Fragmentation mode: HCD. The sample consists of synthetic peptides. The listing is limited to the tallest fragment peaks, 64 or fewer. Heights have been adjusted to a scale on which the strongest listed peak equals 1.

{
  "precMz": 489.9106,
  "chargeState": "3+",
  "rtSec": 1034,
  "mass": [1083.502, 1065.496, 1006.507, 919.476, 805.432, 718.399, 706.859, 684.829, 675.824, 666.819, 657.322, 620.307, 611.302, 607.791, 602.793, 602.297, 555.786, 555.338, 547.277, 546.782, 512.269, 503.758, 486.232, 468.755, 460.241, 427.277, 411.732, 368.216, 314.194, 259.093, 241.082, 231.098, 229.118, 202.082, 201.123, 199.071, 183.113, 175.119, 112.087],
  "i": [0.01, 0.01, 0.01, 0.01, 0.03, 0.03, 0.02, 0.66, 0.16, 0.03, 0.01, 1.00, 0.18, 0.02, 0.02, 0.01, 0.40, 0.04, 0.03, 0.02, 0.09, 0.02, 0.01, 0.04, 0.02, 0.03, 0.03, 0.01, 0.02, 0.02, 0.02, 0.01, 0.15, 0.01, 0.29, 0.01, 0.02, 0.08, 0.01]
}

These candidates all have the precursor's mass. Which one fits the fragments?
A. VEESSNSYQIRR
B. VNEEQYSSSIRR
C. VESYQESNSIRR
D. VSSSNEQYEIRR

The answer is A, VEESSNSYQIRR. Per candidate, the matched b and y ions number 9 for A, 2 for B, 4 for C and 2 for D.

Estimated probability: 99%
Peak identities:
  112.09 imm R-17
  175.12 y1
  201.12 a2
  202.08 int SN
  229.12 b2
  231.10 int EE-28
  241.08 int EE-18
  259.09 int EE
  314.19 y2-17
  368.22 y5^2+
  411.73 y6^2+
  427.28 y3-17
  460.24 y7-17^2+
  468.76 y7^2+
  503.76 y8-17^2+
  512.27 y8^2+
  546.78 y9-18^2+
  547.28 y9-17^2+
  555.34 y4-17
  555.79 y9^2+
  611.30 y10-18^2+
  620.31 y10^2+
  675.82 y11-18^2+
  684.83 y11^2+
  718.40 y5-17
  805.43 y6-17
  919.48 y7-17
  1006.51 y8-17